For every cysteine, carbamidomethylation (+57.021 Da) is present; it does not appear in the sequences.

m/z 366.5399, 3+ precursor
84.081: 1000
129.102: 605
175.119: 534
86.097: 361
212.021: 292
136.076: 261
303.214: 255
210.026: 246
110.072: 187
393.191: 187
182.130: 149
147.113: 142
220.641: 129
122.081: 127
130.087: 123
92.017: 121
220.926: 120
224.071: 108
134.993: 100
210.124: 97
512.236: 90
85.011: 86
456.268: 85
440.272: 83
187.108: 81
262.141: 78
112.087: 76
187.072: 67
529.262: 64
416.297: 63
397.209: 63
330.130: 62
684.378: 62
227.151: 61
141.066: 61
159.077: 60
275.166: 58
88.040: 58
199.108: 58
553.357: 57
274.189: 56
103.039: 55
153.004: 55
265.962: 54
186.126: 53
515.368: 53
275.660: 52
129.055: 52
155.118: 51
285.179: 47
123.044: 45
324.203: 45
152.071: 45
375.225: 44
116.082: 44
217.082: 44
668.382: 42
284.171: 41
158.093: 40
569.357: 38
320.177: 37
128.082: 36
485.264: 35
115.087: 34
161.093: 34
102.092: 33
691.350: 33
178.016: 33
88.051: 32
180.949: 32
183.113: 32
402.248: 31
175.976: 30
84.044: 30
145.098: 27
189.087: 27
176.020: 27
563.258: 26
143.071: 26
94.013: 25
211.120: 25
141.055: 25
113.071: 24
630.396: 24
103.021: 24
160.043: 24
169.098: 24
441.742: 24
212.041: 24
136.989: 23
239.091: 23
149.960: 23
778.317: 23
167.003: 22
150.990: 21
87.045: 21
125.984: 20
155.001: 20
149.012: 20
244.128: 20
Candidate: KADVDLH(+15.99)KR
Est. probability: 0.60
Other contenders: anything else, probability 0.40
Fragment ions: 84.081 = K-NH3 immonium, 175.119 = y(1), 86.097 = L/I immonium, 303.214 = y(2), 110.072 = H immonium, 182.130 = b(2)-H2O, 512.236 = b(5)-NH3, 456.268 = y(3), 112.087 = R-NH3 immonium, 529.262 = b(5), 397.209 = b(4)-NH3, 330.130 = int DVD, 684.378 = y(5), 88.040 = D immonium, 199.108 = b(4)-NH3(2+), 285.179 = y(4)(2+), 158.093 = y(1)-NH3, 569.357 = y(4), 485.264 = y(8)(2+), 183.113 = b(2)-NH3

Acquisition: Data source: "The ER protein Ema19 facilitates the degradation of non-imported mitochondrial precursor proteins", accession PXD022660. Species listed for the study: Chlamydomonas reinhardtii and Saccharomyces cerevisiae. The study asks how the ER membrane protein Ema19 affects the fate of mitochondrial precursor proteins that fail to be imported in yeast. Conditions of this sample: material: cell lysate; medium: full medium with 2% glucose; extract: GFP-Trap co-immunoprecipitation, on-bead tryptic digest. Cleavage enzyme: trypsin. Data were collected on Q Exactive HF. Peaks come from MaxQuant's processed lists, in which most multiply charged fragments are given as 1+.